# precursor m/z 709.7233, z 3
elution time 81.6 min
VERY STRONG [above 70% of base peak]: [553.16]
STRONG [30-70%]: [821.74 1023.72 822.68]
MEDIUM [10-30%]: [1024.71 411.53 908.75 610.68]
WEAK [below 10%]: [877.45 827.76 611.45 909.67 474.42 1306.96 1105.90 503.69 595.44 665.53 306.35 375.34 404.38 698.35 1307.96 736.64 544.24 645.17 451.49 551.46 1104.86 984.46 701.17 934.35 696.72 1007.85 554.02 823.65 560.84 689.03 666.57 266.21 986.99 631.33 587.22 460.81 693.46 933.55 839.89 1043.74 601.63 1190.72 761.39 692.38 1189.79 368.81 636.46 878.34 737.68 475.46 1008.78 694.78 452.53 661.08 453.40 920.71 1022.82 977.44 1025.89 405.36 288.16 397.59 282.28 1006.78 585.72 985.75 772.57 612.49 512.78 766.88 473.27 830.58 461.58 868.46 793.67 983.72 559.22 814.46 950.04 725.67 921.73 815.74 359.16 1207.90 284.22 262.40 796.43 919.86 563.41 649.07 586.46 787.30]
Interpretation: (tmtpro)-VFNAGDDPSVPLHVLSR
Reliability: 99%
Chemical formula: C89[13C]7H152N24[15N]2O28; Calculated monoisotopic mass: 2126.1445 Da; Cleavages seen: 11 of 16; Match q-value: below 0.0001; Protein: Protein phosphatase 1 regulatory subunit 3D (PPP1R3D, O95685); Position in protein: 118-134; Precursor neutral mass: 2126.148 Da
Annotated peaks:
ion	m/z
y3	375.34
y4	474.42
y7	821.74
y7^2+	411.53
y8	920.71
y9	1007.85
y10	1104.86
y10^2+	553.16
y11^2+	610.68
y13^2+	696.72
b1	404.38
b2	551.46
b3	665.53
b4	736.64
b6	908.75
b7	1023.72
b10	1306.96
b13^2+	827.76
b14^2+	877.45
b1 13C	405.36
y4 13C	475.46
b4 13C	737.68
y7 13C	822.68
b6 13C	909.67
y8 13C	921.73
y9 13C	1008.78
b7 13C	1024.71
b10 13C	1307.96

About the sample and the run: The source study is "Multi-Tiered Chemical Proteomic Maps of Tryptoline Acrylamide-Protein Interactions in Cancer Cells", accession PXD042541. Biological source: Homo sapiens. The sample: strain: Ramos; material: cells. Enzyme used for proteolysis: trypsin. Tandem mass spectra were obtained by CID. Fragments were measured at unit resolution, so match them within 0.5 m/z.